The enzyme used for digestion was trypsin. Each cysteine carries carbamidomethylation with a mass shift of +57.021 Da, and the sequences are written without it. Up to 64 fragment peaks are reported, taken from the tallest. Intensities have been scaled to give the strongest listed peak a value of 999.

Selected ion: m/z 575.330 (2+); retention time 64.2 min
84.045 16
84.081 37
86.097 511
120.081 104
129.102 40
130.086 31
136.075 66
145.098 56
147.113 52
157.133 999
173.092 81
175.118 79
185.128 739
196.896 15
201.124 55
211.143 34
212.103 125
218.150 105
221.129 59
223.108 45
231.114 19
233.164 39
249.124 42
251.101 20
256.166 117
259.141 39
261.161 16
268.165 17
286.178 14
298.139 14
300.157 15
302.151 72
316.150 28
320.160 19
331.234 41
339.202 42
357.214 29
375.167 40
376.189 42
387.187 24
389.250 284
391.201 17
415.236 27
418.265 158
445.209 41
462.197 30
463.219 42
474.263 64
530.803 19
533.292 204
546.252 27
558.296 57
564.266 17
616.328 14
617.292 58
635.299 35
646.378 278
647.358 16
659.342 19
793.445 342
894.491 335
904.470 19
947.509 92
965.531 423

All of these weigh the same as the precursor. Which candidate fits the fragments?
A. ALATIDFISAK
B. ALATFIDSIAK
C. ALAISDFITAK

(B)
Ion types: b and y; matched: 9 for A, 12 for B and 7 for C.

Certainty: 0.99
Peak annotations: 147.113 y1 +K; 218.150 y2 +A; 331.234 y3 +I; 418.265 y4 +S; 533.292 y5 +D; 646.378 y6 +I; 793.445 y7 +F; 894.491 y8 +T; 965.531 y9 +A; 185.128 b2 +AL; 256.166 b3 +A; 357.214 b4 +T; 129.102 y1-H2O; 130.086 y1-NH3; 201.124 y2-NH3; 474.263 y9-H2O++; 530.803 y10-H2O++; 339.202 b4-H2O; 157.133 a2; 145.098 internal AT-CO; 173.092 internal AT; 221.129 internal TF-CO; 231.114 internal TF-H2O; 233.164 internal FI-CO; 249.124 internal TF; 261.161 internal FI; 268.165 internal LAT-H2O; 286.178 internal LAT; 298.139 internal IDS-H2O; 302.151 internal ATF-H2O; 316.150 internal IDS; 320.160 internal ATF; 376.189 internal FID; 387.187 internal DSIA; 463.219 internal FIDS; 84.081 imm. K-NH3; 86.097 imm. L/I; 120.081 imm. F